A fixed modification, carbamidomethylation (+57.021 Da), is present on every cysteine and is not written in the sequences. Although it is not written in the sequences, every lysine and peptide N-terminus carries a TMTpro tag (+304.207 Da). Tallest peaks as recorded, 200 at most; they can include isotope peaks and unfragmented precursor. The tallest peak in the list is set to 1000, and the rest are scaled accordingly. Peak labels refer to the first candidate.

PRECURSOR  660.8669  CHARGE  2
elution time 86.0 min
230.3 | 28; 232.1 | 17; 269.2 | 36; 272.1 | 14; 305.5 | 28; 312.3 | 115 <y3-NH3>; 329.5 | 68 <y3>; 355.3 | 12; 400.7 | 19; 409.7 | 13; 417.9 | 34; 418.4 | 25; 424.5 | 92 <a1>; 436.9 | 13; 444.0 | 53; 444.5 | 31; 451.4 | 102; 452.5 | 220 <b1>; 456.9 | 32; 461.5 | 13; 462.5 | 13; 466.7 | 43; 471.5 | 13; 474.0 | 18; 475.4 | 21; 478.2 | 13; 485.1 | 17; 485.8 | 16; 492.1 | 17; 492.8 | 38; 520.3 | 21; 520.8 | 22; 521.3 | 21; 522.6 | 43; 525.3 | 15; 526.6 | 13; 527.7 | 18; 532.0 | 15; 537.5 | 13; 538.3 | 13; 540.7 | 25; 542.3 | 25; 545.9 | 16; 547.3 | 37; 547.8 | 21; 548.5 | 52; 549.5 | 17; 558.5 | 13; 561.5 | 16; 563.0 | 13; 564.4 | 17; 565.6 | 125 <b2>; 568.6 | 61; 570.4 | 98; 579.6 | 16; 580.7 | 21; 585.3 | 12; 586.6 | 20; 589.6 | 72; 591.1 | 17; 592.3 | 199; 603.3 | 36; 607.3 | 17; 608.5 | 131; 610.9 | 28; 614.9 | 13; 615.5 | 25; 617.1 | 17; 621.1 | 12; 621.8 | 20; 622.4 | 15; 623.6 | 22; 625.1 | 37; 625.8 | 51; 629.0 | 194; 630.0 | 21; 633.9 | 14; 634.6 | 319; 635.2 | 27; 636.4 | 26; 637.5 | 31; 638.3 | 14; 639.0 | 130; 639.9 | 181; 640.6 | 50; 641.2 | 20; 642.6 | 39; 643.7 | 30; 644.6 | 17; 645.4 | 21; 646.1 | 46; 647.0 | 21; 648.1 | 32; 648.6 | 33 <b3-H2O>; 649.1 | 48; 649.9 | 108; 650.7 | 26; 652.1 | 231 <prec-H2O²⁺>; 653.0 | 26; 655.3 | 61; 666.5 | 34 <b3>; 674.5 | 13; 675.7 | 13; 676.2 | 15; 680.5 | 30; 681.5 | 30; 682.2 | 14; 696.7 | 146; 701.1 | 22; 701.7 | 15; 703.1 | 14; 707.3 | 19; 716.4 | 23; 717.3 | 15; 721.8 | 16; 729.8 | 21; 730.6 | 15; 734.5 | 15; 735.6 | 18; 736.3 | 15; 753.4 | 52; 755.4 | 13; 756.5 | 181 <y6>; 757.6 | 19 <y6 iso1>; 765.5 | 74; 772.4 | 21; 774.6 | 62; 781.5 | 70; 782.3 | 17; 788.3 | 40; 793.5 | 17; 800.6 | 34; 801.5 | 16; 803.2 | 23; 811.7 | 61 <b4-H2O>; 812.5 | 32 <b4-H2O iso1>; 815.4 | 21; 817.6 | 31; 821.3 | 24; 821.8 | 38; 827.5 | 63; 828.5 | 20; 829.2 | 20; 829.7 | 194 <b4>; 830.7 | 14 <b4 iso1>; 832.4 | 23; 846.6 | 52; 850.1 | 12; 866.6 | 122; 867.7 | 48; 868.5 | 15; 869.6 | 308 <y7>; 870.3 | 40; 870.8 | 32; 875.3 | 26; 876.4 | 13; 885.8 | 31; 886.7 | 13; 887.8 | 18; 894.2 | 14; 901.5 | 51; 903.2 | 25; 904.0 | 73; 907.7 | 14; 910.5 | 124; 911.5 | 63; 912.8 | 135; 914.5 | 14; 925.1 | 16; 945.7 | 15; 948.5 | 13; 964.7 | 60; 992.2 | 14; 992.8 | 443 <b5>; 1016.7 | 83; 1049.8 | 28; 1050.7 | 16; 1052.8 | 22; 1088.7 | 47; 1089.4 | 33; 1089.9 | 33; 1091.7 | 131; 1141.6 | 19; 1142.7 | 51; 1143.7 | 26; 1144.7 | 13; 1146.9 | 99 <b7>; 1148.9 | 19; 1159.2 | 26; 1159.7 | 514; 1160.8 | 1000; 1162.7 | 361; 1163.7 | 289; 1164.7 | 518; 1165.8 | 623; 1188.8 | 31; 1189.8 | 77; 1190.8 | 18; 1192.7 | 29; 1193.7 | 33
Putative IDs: {"FLTYYPGR": "99%"}
Molecular formula: C58[13C]7H94N12[15N]2O15 | Share of listed intensity explained: 19% | Species: Mus musculus | Order not shown by the fragments: P6-G7

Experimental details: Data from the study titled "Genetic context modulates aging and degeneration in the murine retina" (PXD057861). The sample was taken from Mus musculus. Proteins were digested with trypsin. Peptides were fragmented with CID and the spectra were recorded on Orbitrap Eclipse. Expect fragment mass errors of up to 0.5 m/z.